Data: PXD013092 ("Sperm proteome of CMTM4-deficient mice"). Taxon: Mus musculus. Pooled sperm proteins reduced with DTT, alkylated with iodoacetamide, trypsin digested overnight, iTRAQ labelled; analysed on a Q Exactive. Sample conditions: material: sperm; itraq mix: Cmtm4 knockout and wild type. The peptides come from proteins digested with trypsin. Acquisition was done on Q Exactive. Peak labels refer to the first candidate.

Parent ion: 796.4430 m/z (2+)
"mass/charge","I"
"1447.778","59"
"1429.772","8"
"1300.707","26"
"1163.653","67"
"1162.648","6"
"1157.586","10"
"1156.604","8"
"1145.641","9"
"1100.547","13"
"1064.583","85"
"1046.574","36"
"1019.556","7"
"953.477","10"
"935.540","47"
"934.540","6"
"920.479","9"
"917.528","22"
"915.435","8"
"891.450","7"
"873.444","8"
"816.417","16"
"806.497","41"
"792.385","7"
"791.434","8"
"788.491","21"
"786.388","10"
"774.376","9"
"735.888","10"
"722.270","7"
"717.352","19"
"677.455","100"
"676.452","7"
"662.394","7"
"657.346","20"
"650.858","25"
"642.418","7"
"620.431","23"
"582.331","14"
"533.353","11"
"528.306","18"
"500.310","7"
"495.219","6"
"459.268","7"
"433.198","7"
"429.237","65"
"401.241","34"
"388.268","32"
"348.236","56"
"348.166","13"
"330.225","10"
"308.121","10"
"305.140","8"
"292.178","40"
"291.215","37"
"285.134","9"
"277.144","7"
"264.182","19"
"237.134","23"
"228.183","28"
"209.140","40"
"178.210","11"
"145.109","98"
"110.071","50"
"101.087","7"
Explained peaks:
291.215: y1 +K[+144.1021]
348.236: y2 +G
620.431: y3 +K[+144.1021]
677.455: y4 +G
806.497: y5 +E
935.540: y6 +E
1064.583: y7 +E
1163.653: y8 +V
582.331: y8^2
1300.707: y9 +H
650.858: y9^2
292.178: b1 +[+144.1021]-F
429.237: b2 +H
528.306: b3 +V
657.346: b4 +E
786.388: b5 +E
915.435: b6 +E
330.225: y2-H2O
788.491: y5-H2O
917.528: y6-H2O
459.268: y6-H2O^2
1046.574: y7-H2O
1145.641: y8-H2O
264.182: a1
401.241: a2
500.310: a3
209.140: int HV-CO
237.134: int HV
495.219: int HVEE
110.071: immonium H
145.109: whole tag
Plausible peptides:
1. [+144.1021]-FHVEEEGK[+144.1021]GK[+144.1021]	0.99
Monoisotopic mass: 1590.8731 Da
Precursor mass error: -1.1 ppm
Intensity explained: 73%
Bonds covered: 9 of 9
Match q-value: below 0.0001
Precursor neutral mass: 1590.871 Da